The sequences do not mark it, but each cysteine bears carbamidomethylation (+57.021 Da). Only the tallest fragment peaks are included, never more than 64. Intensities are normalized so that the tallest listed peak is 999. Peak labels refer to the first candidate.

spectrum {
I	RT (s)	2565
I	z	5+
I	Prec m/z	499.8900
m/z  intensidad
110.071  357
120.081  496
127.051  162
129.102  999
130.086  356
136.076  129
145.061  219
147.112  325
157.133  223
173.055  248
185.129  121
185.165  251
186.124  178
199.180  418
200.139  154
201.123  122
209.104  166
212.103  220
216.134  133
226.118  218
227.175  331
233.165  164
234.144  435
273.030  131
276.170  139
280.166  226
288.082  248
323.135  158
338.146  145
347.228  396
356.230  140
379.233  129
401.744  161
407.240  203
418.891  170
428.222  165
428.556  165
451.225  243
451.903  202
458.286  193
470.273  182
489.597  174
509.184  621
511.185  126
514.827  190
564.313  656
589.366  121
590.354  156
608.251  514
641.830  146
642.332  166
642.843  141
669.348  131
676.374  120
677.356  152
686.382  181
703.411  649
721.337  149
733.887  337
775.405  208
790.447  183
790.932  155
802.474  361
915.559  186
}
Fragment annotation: 147.112 [y1 +K] | 234.144 [y2 +S] | 347.228 [y3 +I] | 589.366 [y5 +NK] | 703.411 [y6 +N] | 802.474 [y7 +V] | 401.744 [y7^2] | 915.559 [y8 +L] | 458.286 [y8^2] | 514.827 [y9^2 +I] | 173.055 [b2 +DG] | 288.082 [b3 +D] | 641.830 [b11^2] | 428.222 [b11^3] | 677.356 [b12^2 +A] | 451.903 [b12^3] | 733.887 [b13^2 +L] | 489.597 [b13^3] | 129.102 [y1-18] | 130.086 [y1-17] | 216.134 [y2-18] | 686.382 [y6-17] | 451.225 [b8-17^2] | 145.061 [a2] | 157.133 [internal AL-28] | 185.129 [internal AL] | 199.180 [internal LI-28] | 201.123 [internal IS] | 209.104 [internal HA] | 227.175 [internal LI] | 276.170 [internal FK] | 356.230 [internal KNL] | 470.273 [internal NLKN] | 110.071 [immonium H] | 120.081 [immonium F] | 428.556 [b11^3 isotope] | 642.332 [b11^2 isotope]
Peptide: DGDFKNLKNLHALILVNNKISK with an M+1 precursor - 90%
Modified residues: none | Theoretical neutral mass: 2493.4067 Da | Bond coverage: 12 of 21 | Organism: Homo sapiens | Order not shown by the fragments: D1-G2, F4-H11, N18-K19

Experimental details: Source organism: Homo sapiens. Peptides were produced with trypsin as the protease. Note that fragmentation was by HCD.